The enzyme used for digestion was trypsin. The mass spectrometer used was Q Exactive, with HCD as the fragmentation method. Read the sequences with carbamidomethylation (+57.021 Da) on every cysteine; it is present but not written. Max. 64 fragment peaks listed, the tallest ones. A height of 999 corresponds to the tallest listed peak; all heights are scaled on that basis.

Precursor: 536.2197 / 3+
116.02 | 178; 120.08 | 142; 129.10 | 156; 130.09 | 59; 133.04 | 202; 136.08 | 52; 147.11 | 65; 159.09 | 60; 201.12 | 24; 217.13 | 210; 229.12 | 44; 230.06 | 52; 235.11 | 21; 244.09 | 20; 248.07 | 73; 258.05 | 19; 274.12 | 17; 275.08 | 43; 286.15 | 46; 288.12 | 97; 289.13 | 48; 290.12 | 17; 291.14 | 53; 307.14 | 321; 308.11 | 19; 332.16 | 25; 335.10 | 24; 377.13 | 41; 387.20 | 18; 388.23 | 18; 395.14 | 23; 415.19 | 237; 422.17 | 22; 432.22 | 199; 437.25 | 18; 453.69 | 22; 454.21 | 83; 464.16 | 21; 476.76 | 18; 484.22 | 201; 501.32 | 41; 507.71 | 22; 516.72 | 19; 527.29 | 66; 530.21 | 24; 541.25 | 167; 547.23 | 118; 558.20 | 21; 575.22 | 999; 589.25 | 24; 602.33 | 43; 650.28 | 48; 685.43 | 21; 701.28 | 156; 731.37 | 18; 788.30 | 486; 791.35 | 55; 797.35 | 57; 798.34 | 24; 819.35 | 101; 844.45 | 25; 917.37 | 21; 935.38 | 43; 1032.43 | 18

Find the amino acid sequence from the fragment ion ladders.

From precursor m/z 536.2197 and charge 3+, the neutral mass comes to 1605.637 Da.

y ladder, starting at 19.018 for water plus a proton, read from the C-terminus:
y1 147.11: +128.09 = K
y2 307.14: +160.03 = C(+57.02)
y3 454.21: +147.07 = F
y4 541.25: +87.04 = S
y5 701.28: +160.03 = C(+57.02)
y6 788.30: +87.02 = S
y7 935.38: +147.08 = F
y8 1032.43: +97.05 = P
How far from the last y ion to MH+? 574.21 = a gap, left open

The b series is read from the N-terminus and starts from a proton (1.007):
b2 286.15: +285.14 = tentatively E + R, or V + W, order unknown
b3 415.19: +129.04 = E
b4 575.22: +160.03 = C(+57.02)
b6 819.35: +244.13 = tentatively F + P, or L/I + M, order unknown

Combined: (285.14 Da)ECPFSCSFCK. These steps give only the mass of each gap.

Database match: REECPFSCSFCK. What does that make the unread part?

RE weighs 285.144, for the gap of 285.14.
Its calculated mass is 1605.637 Da, and the precursor gives 1605.637.

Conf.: high, 99%
Peak assignments: 575.22 = b4, 788.30 = y6, 307.14 = y2, 415.19 = b3, 133.04 = Imm-C(cam), 541.25 = y4, 129.10 = y1-18, 701.28 = y5, 120.08 = Imm-F, 547.23 = a4, 819.35 = b6, 288.12 = b4^2, 454.21 = y3, 248.07 = int. SC, 147.11 = y1, 130.09 = y1-17, 791.35 = a6, 230.06 = int. SC-18, 289.13 = y2-18, 286.15 = b2, 935.38 = y7, 377.13 = int. FSC-18, 332.16 = int. PFS, 335.10 = int. SCS, 530.21 = p-18^3, 395.14 = int. FSC, 453.69 = b7^2, 507.71 = y8-18^2, 917.37 = y7-18, 235.11 = int. FS, 308.11 = int. FC, 516.72 = y8^2, 1032.43 = y8, 387.20 = a3, 290.12 = y2-17